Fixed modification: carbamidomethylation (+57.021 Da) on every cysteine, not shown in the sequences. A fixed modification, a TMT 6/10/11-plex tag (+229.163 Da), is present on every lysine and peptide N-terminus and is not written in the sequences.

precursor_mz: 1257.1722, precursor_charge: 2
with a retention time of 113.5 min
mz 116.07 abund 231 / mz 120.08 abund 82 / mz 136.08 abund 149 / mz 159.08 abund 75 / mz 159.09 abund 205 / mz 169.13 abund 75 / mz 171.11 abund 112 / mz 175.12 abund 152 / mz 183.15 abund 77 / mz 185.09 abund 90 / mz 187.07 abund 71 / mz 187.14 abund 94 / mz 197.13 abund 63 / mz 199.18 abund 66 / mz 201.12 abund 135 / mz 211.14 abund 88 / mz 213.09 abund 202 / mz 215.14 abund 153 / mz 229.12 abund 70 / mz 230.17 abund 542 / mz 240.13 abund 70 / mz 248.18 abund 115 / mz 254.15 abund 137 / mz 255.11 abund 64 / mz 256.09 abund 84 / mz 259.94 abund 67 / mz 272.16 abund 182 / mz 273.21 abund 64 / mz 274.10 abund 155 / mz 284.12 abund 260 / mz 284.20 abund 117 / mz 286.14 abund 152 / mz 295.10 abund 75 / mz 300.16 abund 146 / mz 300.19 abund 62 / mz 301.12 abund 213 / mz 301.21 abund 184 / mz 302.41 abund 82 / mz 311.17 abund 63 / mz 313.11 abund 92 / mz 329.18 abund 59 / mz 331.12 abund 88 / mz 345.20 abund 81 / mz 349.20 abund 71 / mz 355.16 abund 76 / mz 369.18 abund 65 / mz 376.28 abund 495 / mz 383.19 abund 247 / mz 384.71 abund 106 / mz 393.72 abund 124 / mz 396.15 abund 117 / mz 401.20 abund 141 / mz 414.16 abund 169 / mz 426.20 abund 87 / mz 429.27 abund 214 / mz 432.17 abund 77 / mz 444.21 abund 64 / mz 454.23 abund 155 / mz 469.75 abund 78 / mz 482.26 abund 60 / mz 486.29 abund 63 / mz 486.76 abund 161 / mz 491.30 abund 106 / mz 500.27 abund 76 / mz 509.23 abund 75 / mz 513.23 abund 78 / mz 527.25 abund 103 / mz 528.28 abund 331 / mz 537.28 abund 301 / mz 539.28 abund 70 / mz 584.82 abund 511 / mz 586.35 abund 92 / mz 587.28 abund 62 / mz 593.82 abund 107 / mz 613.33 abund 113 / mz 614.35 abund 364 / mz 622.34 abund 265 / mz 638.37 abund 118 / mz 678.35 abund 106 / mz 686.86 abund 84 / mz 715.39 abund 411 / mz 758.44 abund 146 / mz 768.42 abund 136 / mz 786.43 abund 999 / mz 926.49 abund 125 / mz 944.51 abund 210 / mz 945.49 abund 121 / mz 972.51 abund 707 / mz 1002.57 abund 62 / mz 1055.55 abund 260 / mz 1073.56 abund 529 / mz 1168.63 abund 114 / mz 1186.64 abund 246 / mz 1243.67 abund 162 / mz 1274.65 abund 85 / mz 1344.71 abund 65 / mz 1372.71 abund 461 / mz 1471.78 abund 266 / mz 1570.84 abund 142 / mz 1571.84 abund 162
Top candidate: AQGQTAWTLGEVVTGDGTLIGLP
Confidence: confident, 99%
Alternative assignments: none close
Modifications: only the fixed ones
Formula: C109[13C]4H182N27[15N]O36
Precursor error: -3.1 ppm
Share of listed intensity explained: 51%
Cleavages seen: 14 of 22
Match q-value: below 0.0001
Protein match: Phosphoribosylformylglycinamidine cyclo-ligase (purM, Q31PY7)
Fragment assignments: 116.07 [y1]; 159.09 [immonium W]; 211.14 [y2-H2O]; 230.17 [cleaved tag]; 254.15 [internal TLG-H2O]; 256.09 [internal TGD-H2O]; 272.16 [internal TLG]; 273.21 [a1]; 274.10 [internal TGD]; 284.20 [internal LIG]; 286.14 [internal GEV]; 300.16 [internal LGE]; 300.19 [internal VVT]; 301.21 [b1]; 331.12 [internal TGDG]; 401.20 [internal TLGE]; 429.27 [b2]; 486.29 [b3]; 586.35 [a4]; 614.35 [b4]; 715.39 [b5]; 758.44 [a6]; 768.42 [b6-H2O]; 786.43 [b6]; 944.51 [a7]; 972.51 [b7]; 1055.55 [b8-H2O]; 1073.56 [b8]; 1168.63 [b9-H2O]; 1186.64 [b9]; 1243.67 [b10]; 1344.71 [a11]; 1372.71 [b11]; 1471.78 [b12]; 1570.84 [b13]; 1571.84 [b13 iso1]

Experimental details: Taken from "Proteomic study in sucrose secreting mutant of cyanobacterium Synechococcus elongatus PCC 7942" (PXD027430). The sample material stems from Synechococcus elongatus PCC 7942 = FACHB-805. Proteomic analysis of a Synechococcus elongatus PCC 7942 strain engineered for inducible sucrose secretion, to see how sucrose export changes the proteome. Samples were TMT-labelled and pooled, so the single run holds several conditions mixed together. The peptides result from digestion with trypsin. Instrument | Q Exactive HF.